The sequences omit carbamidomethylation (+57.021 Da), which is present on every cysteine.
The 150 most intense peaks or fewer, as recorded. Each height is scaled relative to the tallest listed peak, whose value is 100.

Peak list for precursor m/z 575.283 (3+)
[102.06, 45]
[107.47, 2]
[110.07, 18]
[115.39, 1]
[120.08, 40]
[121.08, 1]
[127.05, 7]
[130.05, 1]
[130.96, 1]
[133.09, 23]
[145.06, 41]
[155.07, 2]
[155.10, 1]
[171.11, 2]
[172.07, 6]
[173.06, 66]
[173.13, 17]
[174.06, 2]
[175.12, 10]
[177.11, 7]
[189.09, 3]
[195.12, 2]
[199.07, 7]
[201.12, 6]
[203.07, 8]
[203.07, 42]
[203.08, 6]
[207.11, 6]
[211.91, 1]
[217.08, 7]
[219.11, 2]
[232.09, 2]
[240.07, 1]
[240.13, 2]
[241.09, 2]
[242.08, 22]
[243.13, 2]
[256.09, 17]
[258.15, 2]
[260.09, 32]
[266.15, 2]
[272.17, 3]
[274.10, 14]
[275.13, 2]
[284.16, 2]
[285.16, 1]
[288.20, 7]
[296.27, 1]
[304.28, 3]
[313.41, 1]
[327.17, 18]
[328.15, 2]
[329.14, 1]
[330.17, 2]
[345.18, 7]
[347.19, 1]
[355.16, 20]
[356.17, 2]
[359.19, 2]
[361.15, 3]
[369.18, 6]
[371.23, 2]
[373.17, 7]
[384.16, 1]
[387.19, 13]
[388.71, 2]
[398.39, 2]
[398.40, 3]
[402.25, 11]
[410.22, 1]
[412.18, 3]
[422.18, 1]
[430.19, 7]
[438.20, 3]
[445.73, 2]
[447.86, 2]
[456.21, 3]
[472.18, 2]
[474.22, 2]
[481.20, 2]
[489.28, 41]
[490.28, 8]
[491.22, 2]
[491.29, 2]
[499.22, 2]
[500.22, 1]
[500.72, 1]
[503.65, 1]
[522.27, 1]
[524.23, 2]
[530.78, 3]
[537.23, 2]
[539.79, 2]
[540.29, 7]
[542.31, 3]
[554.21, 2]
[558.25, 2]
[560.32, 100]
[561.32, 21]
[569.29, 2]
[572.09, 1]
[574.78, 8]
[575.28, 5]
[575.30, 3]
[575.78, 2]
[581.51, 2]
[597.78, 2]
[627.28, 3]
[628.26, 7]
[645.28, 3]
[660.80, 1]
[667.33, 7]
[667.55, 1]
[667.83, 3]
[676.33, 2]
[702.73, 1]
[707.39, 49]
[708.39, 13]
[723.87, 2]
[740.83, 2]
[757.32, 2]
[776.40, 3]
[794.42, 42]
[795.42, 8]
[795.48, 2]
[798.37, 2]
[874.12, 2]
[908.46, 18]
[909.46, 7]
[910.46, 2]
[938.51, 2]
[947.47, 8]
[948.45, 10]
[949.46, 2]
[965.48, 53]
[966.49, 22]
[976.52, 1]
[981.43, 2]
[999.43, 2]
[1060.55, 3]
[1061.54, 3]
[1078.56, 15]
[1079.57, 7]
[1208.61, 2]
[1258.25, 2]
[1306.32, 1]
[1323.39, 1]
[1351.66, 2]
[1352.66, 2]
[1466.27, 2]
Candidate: (+43.01)-ESIGSELGNSFASNIR
Match confidence: 99%
Elemental formula: C71H114N22O28 | Calculated mass: 1722.8173 Da | Explained intensity: 76% | Protein match: Zinc finger MYM-type protein 4 (ZMYM4, Q5VZL5) | Neutral mass: 1722.827 Da | Residues whose order the peaks leave open: S5-E6
Peaks accounted for: y1 +R 175.12 | y2 +I 288.20 | y3 +N 402.25 | y4 +S 489.28 | y5 +A 560.32 | y6 +F 707.39 | y7 +S 794.42 | y8 +N 908.46 | y9 +G 965.48 | y10 +L 1078.56 | y10^2+ 539.79 | y13 +GSE 1351.66 | y13^2+ 676.33 | b1 +(+43.01)-E 173.06 | b2 +S 260.09 | b3 +I 373.17 | b4 +G 430.19 | y5-H2O 542.31 | y7-H2O^2+ 388.71 | y8-H2O^2+ 445.73 | y9-H2O 947.47 | y9-NH3 948.45 | y10-H2O 1060.55 | y10-NH3 1061.54 | y10-H2O^2+ 530.78 | y13-H2O^2+ 667.33 | y14-H2O^2+ 723.87 | b2-H2O 242.08 | b3-H2O 355.16 | b4-H2O 412.18 | b5-H2O 499.22 | b6-H2O 628.26 | b8-H2O 798.37 | b10-H2O 999.43 | a1 145.06 | a2 232.09 | a3 345.18 | p^3+ 575.28 | int. IG 171.11 | int. GN 172.07 | int. SI-CO 173.13 | int. SE-CO 189.09 | int. SE-H2O 199.07 | int. SI 201.12 | int. SE 217.08 | int. FA 219.11 | int. SIG-H2O 240.13 | int. EL 243.13 | int. GSE-H2O 256.09 | int. SIG 258.15 | int. GSE 274.10 | int. LGN 285.16 | int. SEL 330.17 | int. IGSE 387.19 | Imm-E 102.06 | Imm-F 120.08 | Imm-F isotope 121.08 | b1 isotope 174.06 | b3-H2O isotope 356.17 | y4 isotope 490.28 | y4 2nd isotope 491.29 | y5 isotope 561.32 | y13-H2O^2+ isotope 667.83 | y6 isotope 708.39 | y7 isotope 795.42 | y8 isotope 909.46 | y8 2nd isotope 910.46 | y9-NH3 isotope 949.46 | y9 isotope 966.49 | y10 isotope 1079.57 | y13 isotope 1352.66

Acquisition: The material is from Homo sapiens. The sample: strain: U2OS; material: cells; method: Q Exactive HF; fraction: F2. Proteolytic enzyme: trypsin. These are HCD spectra.